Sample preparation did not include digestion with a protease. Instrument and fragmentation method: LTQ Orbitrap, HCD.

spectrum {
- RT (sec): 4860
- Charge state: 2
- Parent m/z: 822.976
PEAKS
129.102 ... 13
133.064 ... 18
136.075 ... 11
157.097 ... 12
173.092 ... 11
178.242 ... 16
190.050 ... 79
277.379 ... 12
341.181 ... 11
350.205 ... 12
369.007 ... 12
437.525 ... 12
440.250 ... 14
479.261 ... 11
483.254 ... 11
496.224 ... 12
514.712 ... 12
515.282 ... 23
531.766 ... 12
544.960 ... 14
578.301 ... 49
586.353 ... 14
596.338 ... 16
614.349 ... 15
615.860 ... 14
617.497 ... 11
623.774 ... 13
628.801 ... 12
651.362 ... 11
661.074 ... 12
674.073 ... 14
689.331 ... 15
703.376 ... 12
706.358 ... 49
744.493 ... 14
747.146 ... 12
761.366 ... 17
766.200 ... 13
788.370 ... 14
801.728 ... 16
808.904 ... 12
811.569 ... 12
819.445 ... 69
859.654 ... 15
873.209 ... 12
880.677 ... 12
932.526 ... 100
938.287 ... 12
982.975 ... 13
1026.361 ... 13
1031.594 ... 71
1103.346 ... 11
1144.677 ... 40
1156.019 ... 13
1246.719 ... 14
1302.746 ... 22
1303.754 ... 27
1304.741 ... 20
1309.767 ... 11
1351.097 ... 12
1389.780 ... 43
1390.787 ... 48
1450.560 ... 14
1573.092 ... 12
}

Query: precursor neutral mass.
The value is 1643.937 Da, the product of (m/z − 1.00728) and 2.

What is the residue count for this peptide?
17 residues.

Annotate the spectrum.
578.30 -> y6+, 706.36 -> y7+, 819.45 -> y8+, 932.53 -> y9+, 1031.59 -> y10+, 1144.68 -> y11+, 1302.75 -> y13+, 1389.78 -> y14+, 157.10 -> b2+, 614.35 -> b7+, 689.33 -> y7-NH3+, 483.25 -> b6-H2O+, 596.34 -> b7-H2O+, 129.10 -> a2+, 586.35 -> a7+, 1303.75 -> y13+ isotope, 1304.74 -> y13+ 2nd isotope, 1390.79 -> y14+ isotope

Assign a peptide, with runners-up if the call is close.
VGVSGTLVLLQGARGFA
ID confidence: near certain

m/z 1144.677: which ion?
The ion at m/z 1144.677 is y11+, corresponding to the last 11 residues (LVLLQGARGFA), charge 1+.

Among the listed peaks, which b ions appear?
b2 and b7.